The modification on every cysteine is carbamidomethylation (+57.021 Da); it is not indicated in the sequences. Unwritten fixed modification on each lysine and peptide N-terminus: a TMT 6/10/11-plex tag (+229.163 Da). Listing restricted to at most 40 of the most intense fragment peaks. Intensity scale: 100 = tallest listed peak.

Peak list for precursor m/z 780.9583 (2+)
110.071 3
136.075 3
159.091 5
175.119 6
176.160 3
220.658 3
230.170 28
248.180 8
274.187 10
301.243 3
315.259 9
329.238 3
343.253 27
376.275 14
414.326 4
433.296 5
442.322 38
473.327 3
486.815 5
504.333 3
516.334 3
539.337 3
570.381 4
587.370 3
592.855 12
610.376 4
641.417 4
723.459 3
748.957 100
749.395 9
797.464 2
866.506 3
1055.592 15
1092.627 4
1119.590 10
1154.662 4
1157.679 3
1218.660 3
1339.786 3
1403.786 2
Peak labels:
  376.275 y1 +K
  433.296 y2 +G
  1119.590 y8
  1218.660 y9 +V
  343.253 b1 +I
  442.322 b2 +V
  797.464 b5 +PEE
  516.334 y3-CH4SO
  587.370 y4-CH4SO
  1055.592 y8-CH4SO
  1154.662 y9-CH4SO
  315.259 a1
  414.326 a2
  748.957 p-CH4SO^2
  230.170 cleaved tag
Assignment: IVPEELAM[Oxidation]GK
Match confidence: very strong, 98%
Modified residues: oxidation on M8; Elemental formula: C64[13C]8H123N13[15N]2O20S; Mass error: +1.4 ppm; Backbone bonds with an ion: 5 of 9; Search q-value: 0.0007; Residues whose order the peaks leave open: P3-E5, L6-M8

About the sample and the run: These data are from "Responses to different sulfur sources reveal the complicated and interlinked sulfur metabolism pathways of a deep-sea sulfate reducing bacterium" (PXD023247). Biological source: Oceanidesulfovibrio marinus. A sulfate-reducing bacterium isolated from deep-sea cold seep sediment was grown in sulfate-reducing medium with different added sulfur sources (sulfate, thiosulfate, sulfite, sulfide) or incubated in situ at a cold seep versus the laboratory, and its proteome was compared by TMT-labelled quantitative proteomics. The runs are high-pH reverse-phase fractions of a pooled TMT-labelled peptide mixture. Experimental condition: run type: fraction series; strain: CS1; material: cells. Proteolysis: trypsin. Acquired on Q Exactive Plus with HCD.